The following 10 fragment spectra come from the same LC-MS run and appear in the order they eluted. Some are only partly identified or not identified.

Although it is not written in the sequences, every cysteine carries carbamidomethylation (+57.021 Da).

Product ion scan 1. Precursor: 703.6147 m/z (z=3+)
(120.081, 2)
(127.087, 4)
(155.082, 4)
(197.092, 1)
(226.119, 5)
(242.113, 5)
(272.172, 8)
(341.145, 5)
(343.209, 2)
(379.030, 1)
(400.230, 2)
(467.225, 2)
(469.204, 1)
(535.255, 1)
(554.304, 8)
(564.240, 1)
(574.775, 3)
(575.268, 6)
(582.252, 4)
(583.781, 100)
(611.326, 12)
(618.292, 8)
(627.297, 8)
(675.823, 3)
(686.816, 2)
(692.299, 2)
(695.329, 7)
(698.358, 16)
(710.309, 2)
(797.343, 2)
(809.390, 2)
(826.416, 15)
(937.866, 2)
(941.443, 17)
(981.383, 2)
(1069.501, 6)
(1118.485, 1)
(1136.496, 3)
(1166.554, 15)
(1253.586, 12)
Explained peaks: 120.08 imm F, 710.31 y7-NH3, 937.87 y17 2+, 981.38 y18 2+
Proposed peptides:
#1 FSDEEDGRDSDEEGAEGHK [60%]
Observed mass: 2107.822 Da
Probable co-eluting peptide: GPSPQDQSGPGGAPR [z=2] - 155.08 b2, 242.11 b3, 272.17 y2, 343.21 y3, 400.23 y4, 467.23 b5, 554.30 y6, 582.25 b6, 611.33 y7, 698.36 y8, 797.34 b8, 826.42 y9, 941.44 y10, 1069.50 y11, 1136.50 b13, 1166.55 y12, 1253.59 y13

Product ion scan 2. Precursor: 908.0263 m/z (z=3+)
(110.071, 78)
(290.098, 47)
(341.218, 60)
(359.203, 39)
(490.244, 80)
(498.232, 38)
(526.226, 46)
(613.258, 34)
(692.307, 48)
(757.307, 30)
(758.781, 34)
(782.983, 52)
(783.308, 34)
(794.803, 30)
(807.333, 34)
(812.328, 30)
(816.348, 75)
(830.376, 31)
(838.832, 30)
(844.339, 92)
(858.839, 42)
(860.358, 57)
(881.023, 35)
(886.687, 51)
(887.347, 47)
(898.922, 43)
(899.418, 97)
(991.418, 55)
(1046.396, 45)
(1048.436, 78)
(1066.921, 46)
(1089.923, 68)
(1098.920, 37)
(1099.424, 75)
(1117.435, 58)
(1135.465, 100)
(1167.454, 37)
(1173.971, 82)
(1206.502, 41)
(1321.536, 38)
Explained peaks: 110.07 imm H, 290.10 b3, 359.20 y3, 490.24 y4, 498.23 a5, 526.23 b5, 613.26 b6, 692.31 y6, 757.31 b8, 758.78 b15 2+, 794.80 y15-NH3 2+, 807.33 y7, 816.35 a9, 838.83 y16 2+, 844.34 b9, 886.69 prec-CH4SO 3+, 887.35 y17-H2O 2+, 991.42 y9, 1046.40 b11, 1048.44 y10, 1066.92 y22-CH4SO 2+, 1089.92 y22-H2O 2+, 1098.92 y22 2+, 1099.42 b12-H2O, 1117.44 b12, 1135.47 y11, 1167.45 y23 2+, 1206.50 y12, 1321.54 y13
Proposed peptides:
#1 SSDVHSSGSSDAHM(ox)DASGPSDSDMPSR [99%]
Modified residues: oxidation on M14; Molecular formula: C103H160N34O49S2; Precursor error: +2.1 ppm; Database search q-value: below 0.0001; From protein: U2 snRNP-associated SURP motif-containing protein (U2surp, Q6NV83); Residues: 18-44; Protein's organism: Mus musculus; Observed mass: 2721.057 Da

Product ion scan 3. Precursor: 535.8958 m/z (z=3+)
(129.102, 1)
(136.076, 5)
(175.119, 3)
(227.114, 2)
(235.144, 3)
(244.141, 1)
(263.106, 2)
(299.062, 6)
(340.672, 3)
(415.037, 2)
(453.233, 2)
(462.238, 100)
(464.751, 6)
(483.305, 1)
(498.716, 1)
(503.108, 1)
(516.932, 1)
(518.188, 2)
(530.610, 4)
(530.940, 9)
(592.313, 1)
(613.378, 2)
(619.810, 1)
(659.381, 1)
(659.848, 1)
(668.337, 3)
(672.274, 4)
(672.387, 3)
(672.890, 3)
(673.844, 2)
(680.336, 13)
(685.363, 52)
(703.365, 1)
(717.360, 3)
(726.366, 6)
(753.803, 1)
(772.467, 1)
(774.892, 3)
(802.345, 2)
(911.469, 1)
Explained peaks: 136.08 imm Y, 175.12 y1, 235.14 a2, 498.72 y8 2+, 672.27 y11 2+, 753.80 y12 2+, 802.35 y6
Proposed peptides:
#1 VYTMDGHCVACHR [90%]
Modified residues: only the fixed ones; Molecular formula: C65H100N22O20S3; Precursor error: +0.6 ppm; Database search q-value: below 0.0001; From protein: E3 ubiquitin-protein ligase TRIM32 (Trim32, Q8CH72); Residues: 456-468; Protein's organism: Mus musculus; Observed mass: 1604.666 Da

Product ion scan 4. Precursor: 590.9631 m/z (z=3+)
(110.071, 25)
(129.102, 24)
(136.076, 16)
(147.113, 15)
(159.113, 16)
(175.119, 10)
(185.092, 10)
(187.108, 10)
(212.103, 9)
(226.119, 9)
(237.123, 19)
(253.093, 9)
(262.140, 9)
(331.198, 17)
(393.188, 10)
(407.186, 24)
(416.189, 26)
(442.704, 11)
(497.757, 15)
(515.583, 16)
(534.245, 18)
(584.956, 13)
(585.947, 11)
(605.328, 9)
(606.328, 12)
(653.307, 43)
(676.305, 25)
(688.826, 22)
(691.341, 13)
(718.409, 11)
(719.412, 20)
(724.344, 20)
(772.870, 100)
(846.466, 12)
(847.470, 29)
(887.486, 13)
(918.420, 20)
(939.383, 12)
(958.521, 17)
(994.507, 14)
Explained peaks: 110.07 imm H, 129.10 y1-H2O, 136.08 imm Y, 147.11 y1, 331.20 y3, 407.19 b7 2+, 416.19 b4, 442.70 b8 2+, 584.96 prec-H2O 3+, 676.31 b6, 887.49 y9, 958.52 y10
Proposed peptides:
#1 GRSDPYHATTGPLSPSK [90%]
Modified residues: none; Molecular formula: C76H119N23O26; Precursor error: -1.2 ppm; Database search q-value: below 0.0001; From protein: Gap junction alpha-1 protein (Gja1, P23242); Residues: 242-258; Protein's organism: Mus musculus; Observed mass: 1769.867 Da

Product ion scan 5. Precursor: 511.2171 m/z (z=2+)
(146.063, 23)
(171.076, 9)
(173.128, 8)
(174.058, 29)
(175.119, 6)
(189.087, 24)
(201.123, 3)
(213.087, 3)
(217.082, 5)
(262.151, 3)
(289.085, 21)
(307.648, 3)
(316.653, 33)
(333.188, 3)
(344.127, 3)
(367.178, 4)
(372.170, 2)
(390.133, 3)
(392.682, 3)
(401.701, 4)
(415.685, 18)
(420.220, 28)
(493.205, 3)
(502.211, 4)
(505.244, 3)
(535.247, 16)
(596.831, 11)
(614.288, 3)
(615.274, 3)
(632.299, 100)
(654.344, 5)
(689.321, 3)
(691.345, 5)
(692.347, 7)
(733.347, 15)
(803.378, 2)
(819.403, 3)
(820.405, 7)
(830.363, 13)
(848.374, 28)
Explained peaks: 146.06 a1, 174.06 b1, 175.12 y1, 189.09 internal DT-CO, 213.09 internal PD, 217.08 internal DT, 262.15 y2, 289.09 b2, 307.65 y6-H2O 2+, 316.65 y6 2+, 333.19 y3, 367.18 y7 2+, 390.13 b3, 415.69 y8-H2O 2+, 420.22 y4, 502.21 prec-H2O 2+, 535.25 y5, 614.29 y6-H2O, 615.27 y6-NH3, 632.30 y6, 733.35 y7, 830.36 y8-H2O, 848.37 y8
Proposed peptides:
#1 (ac)-MDTPDSASR [99%]
Modified residues: acetylation on the N-terminus; Molecular formula: C39H64N12O18S; Precursor error: +1.4 ppm; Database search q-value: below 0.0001; From protein: KxDL motif-containing protein 1 (Kxd1, Q80XH1); Residues: 1-9; Protein's organism: Mus musculus; Observed mass: 1020.420 Da

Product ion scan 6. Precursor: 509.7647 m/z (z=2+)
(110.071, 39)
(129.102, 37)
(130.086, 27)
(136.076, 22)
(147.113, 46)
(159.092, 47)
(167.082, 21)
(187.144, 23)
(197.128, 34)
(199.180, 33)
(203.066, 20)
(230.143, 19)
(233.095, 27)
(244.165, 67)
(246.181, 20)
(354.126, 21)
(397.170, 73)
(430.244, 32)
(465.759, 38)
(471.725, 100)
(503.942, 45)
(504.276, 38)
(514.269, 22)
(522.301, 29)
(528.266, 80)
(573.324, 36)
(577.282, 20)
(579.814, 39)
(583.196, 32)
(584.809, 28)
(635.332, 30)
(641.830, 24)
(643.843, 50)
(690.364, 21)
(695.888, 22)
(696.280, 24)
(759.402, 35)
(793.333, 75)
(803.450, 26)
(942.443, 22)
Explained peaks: 129.10 y1-H2O, 130.09 y1-NH3, 147.11 y1, 159.09 imm W, 203.07 b2, 430.24 y3, 514.27 y4-NH3
Proposed peptides:
#1 SDALTTPWK [85%]
Modified residues: none; Molecular formula: C46H71N11O15; Precursor error: +1.7 ppm; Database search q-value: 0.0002; From protein: Tyrosine-protein kinase JAK1 (Jak1, P52332); Residues: 682-690; Protein's organism: Mus musculus; Observed mass: 1017.515 Da

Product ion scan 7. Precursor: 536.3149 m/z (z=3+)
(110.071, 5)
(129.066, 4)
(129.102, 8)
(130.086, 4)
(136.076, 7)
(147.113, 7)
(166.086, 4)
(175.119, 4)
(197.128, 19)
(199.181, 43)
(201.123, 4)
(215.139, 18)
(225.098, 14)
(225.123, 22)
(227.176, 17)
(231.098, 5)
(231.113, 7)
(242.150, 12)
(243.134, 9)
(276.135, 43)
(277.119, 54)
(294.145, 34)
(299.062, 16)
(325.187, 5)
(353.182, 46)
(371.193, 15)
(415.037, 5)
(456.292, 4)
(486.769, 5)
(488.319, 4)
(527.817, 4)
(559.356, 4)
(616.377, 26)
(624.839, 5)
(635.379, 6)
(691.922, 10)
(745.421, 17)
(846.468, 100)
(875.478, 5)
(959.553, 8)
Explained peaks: 110.07 imm H, 129.10 y1-H2O, 130.09 y1-NH3, 147.11 y1, 225.10 b2, 624.84 b11 2+, 635.38 y11 2+, 691.92 y12 2+
Proposed peptides:
#1 SHISIRPSQLEVLK [90%]
Modified residues: none; Molecular formula: C71H123N21O21; Precursor error: +1.6 ppm; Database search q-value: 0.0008; From protein: Phosphatidylglycerophosphatase and protein-tyrosine phosphatase 1 (Ptpmt1, Q66GT5); Residues: 167-180; Protein's organism: Mus musculus; Observed mass: 1605.923 Da
Probable co-eluting peptide: IITEGASILR [z=2] - 175.12 y1, 227.18 b2, 488.32 y4, 559.36 y5, 616.38 y6, 745.42 y7, 846.47 y8, 959.55 y9

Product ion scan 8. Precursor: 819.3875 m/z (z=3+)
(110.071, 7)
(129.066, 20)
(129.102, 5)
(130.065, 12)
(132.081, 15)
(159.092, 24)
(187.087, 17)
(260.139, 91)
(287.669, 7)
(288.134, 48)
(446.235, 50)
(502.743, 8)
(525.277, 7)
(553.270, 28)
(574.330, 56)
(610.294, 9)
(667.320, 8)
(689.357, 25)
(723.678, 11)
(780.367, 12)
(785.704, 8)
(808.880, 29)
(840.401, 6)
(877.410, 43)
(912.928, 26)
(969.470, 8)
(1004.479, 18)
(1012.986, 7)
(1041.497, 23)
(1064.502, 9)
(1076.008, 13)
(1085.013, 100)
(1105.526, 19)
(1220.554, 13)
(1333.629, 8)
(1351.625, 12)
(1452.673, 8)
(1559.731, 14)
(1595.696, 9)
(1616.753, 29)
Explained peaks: 110.07 imm H, 159.09 imm W, 260.14 a2, 287.67 y5 2+, 288.13 b2, 446.24 y4, 502.74 y8 2+, 553.27 y9 2+, 574.33 y5, 667.32 y11 2+, 689.36 y6, 723.68 y20 3+, 780.37 y13 2+, 785.70 y21 3+, 808.88 y14 2+, 840.40 b8, 877.41 y15 2+, 912.93 y16 2+, 969.47 y17 2+, 1004.48 y8, 1012.99 y18 2+, 1041.50 y19 2+, 1076.01 y20-H2O 2+, 1085.01 y20 2+, 1105.53 y9, 1220.55 y10, 1333.63 y11, 1351.63 b13, 1452.67 b14, 1559.73 y13, 1616.75 y14
Proposed peptides:
#1 TWSGSIAHGPELDTWEDKPSSR [99%]
Modified residues: none; Molecular formula: C107H158N30O37; Precursor error: +0.1 ppm; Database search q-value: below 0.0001; From protein: BLOC-1-related complex subunit 6 (Borcs6, Q9D6W8); Residues: 64-85; Protein's organism: Mus musculus; Observed mass: 2455.141 Da

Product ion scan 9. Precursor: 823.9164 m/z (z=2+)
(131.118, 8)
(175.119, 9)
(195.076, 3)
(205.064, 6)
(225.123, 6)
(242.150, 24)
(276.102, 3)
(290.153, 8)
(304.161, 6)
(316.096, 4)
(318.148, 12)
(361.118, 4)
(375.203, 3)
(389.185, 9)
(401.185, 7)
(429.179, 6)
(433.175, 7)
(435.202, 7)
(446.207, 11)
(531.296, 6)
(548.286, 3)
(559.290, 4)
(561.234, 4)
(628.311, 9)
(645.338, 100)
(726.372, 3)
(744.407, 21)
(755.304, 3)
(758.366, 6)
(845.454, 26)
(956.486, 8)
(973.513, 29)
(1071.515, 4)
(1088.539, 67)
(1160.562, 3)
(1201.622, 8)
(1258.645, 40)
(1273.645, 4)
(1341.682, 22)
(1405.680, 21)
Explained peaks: 175.12 y1, 205.06 internal M(ox)G, 225.12 b2-NH3, 242.15 b2, 276.10 internal QM(ox), 304.16 y2, 318.15 internal M(ox)GI, 389.19 b3, 429.18 b4-NH3, 433.18 internal M(ox)GID, 435.20 y3, 446.21 b4, 531.30 a5, 548.29 y4, 559.29 b5, 628.31 y5-NH3, 645.34 y5, 744.41 y6, 758.37 y13-H2O 2+, 845.45 y7, 956.49 y8-NH3, 973.51 y8, 1071.52 y9-NH3, 1088.54 y9, 1201.62 y10, 1258.65 y11, 1341.68 y12-CH4SO, 1405.68 y12
Proposed peptides:
#1 IQM(ox)GIDQTVPLMER [99%]
Modified residues: oxidation on M3; Molecular formula: C69H119N19O23S2; Precursor error: +0.9 ppm; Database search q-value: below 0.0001; From protein: BLOC-1-related complex subunit 5 (Borcs5, Q9D920); Residues: 159-172; Protein's organism: Mus musculus; Observed mass: 1645.818 Da

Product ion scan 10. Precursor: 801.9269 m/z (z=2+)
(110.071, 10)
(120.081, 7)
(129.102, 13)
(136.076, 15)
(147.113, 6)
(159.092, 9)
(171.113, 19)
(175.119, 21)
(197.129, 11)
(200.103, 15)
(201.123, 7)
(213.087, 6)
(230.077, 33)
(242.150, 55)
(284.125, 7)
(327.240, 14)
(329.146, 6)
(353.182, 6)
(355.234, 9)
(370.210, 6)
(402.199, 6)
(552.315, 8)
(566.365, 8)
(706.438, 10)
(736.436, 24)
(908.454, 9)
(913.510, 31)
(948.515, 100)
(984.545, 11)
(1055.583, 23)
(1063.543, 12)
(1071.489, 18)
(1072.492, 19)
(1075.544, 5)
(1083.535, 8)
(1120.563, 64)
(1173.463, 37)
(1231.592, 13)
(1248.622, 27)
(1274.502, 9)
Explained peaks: 136.08 imm Y, 171.11 b2, 175.12 y1, 213.09 internal DP, 242.15 b3, 284.13 internal PDA, 327.24 a4, 355.23 b4, 370.21 internal GALQ, 552.32 y4, 736.44 y6, 948.52 y8, 1063.54 y9, 1120.56 y10, 1231.59 y11-NH3, 1248.62 y11
Proposed peptides:
#1 LGALQGDPDALTLYR [99%]
Modified residues: none; Molecular formula: C71H115N19O23; Precursor error: -1.3 ppm; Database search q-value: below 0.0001; From protein: Vacuolar protein sorting-associated protein 18 homolog (Vps18, Q8R307); Residues: 503-517; Protein's organism: Mus musculus; Observed mass: 1601.839 Da

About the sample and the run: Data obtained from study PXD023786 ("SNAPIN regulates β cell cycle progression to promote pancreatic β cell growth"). Organism: Mus musculus. Conditions of this sample: strain: Min6; material: pancreatic beta cell line cells; treatment: anti-Flag pull-down; extract: Flag immunoprecipitation eluate. Proteolysis was carried out with trypsin. Mass spectrometer Orbitrap Fusion Lumos, fragmentation HCD.